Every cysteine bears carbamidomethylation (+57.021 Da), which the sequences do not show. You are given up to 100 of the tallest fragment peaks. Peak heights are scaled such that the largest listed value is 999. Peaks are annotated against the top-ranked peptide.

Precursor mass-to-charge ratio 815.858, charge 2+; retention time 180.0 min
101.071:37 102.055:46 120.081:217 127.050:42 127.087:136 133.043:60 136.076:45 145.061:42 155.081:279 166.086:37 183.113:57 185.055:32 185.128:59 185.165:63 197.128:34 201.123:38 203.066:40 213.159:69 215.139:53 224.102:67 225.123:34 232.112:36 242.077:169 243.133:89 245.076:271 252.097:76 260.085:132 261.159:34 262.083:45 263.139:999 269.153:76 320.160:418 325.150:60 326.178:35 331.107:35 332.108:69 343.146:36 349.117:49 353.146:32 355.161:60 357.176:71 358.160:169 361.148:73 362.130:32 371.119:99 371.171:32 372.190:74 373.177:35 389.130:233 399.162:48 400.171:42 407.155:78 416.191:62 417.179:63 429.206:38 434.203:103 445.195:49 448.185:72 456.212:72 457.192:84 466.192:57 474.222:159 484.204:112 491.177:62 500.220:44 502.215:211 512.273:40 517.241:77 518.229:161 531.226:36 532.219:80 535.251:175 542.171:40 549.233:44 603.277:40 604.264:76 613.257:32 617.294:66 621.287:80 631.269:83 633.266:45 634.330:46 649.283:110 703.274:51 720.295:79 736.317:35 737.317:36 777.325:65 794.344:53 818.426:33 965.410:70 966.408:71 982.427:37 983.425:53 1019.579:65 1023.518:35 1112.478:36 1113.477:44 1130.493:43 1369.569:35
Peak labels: 102.055 (immonium E) | 120.081 (immonium F) | 127.050 (b2-H2O) | 127.087 (int. GP-CO) | 133.043 (immonium C(cam)) | 145.061 (b2) | 155.081 (int. GP) | 166.086 (y1) | 183.113 (int. VT-H2O) | 185.055 (int. SD-H2O) | 201.123 (int. VT) | 203.066 (int. SD) | 215.139 (int. EL-CO) | 225.123 (int. EL-H2O) | 242.077 (b3-H2O) | 243.133 (int. EL) | 245.076 (int. DE) | 260.085 (b3) | 261.159 (int. LF) | 262.083 (int. TC) | 263.139 (y2) | 320.160 (y3) | 331.107 (int. STC-H2O) | 332.108 (int. SDE) | 349.117 (int. STC) | 358.160 (int. DEL) | 371.119 (b4-H2O) | 372.190 (int. VTNG) | 389.130 (b4) | 416.191 (y4-H2O) | 417.179 (y4-NH3) | 434.203 (y4) | 445.195 (int. SDEL) | 448.185 (int. STCV) | 474.222 (a5) | 484.204 (b5-H2O) | 502.215 (b5) | 517.241 (y5-H2O) | 518.229 (y5-NH3) | 535.251 (y5) | 617.294 (y6-NH3) | 621.287 (a6) | 631.269 (b6-H2O) | 649.283 (b6) | 736.317 (b7) | 777.325 (y7-NH3) | 794.344 (y7) | 965.410 (y9-NH3) | 966.408 (y9-NH3 M+1) | 982.427 (y9) | 1112.478 (y10-NH3) | 1113.477 (y10-NH3 M+1)
Best candidate: GSDELFSTCVTNGPF
Probability: 0.99
Modifications: only the fixed ones
Intensity explained: 71%
Protein: Polypyrimidine tract-binding protein 1 (PTBP1, P26599)
Location: 15-29
Protein's organism: Homo sapiens

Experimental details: The origin of the sample is Homo sapiens. Fragmented using HCD.